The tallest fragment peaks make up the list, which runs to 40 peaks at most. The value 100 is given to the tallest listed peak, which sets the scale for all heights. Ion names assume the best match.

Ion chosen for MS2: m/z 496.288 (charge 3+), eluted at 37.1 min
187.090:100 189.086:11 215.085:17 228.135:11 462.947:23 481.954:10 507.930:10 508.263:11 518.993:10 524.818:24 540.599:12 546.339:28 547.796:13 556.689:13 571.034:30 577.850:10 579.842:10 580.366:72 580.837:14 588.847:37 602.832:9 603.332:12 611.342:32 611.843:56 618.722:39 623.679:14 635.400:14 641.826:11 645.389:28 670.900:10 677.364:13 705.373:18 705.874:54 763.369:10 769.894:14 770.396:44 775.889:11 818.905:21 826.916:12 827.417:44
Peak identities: y5 = 635.40, y9^2 = 524.82, y10^2 +Q = 588.85, y11^2 +L = 645.39, y12^3 +P = 462.95, y10-H2O^2 = 579.84
Plausible peptides:
#1 [Carbamyl]-GPLQSVQVFGRKK - very weak, 35%

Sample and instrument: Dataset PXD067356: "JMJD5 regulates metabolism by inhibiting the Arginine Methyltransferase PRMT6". Species listed for the study: Homo sapiens and Mus musculus. The study asks how the dioxygenase JMJD5 acts on its targets and identifies arginine hydroxylation of ISY1, which then inhibits PRMT6. These runs analyse ISY1 in the presence of wild-type or catalytically dead JMJD5, in triplicate, presumably to detect the JMJD5-dependent hydroxylation. For digestion, trypsin was used. Measured on Orbitrap Fusion Lumos (HCD).